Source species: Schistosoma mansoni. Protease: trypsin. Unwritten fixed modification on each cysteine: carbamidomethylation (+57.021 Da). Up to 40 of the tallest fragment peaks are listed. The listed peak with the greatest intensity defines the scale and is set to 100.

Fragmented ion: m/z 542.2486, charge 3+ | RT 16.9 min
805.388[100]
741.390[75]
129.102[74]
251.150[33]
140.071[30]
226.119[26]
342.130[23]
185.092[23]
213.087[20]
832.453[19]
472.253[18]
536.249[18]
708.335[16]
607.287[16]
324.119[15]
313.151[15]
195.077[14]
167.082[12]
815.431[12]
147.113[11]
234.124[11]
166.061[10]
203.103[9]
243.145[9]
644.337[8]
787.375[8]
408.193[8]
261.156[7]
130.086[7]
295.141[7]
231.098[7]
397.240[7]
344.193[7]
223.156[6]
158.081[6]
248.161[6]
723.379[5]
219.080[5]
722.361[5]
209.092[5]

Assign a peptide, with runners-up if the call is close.
* ETEMSNKPTAGAM(ox)GGK [firm]

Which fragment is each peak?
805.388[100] y9+
741.390[75] y9-CH4SO+
129.102[74] y1-H2O+
251.150[33] ?
140.071[30] ?
226.119[26] ?
342.130[23] b3-H2O+
185.092[23] ?
213.087[20] b2-H2O+
832.453[19] ?
472.253[18] y6-CH4SO+
536.249[18] y6+
708.335[16] y8+
607.287[16] y7+
324.119[15] ?
313.151[15] ?
195.077[14] ?
167.082[12] ?
815.431[12] ?
147.113[11] y1+
234.124[11] ?
166.061[10] ?
203.103[9] a2+
243.145[9] y3-H2O+
644.337[8] y8-CH4SO+
787.375[8] y9-H2O+
408.193[8] y4+
261.156[7] y3+
130.086[7] y1-NH3+
295.141[7] ?
231.098[7] b2+
397.240[7] ?
344.193[7] y4-CH4SO+
223.156[6] ?
158.081[6] ?
248.161[6] ?
723.379[5] ?
219.080[5] ?
722.361[5] ?
209.092[5] ?

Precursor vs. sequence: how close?
Expected m/z 542.2484; deviation +0.4 ppm.

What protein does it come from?
Putative crp1/csrp1/crip1 (G4VJG3), residues 88 to 103.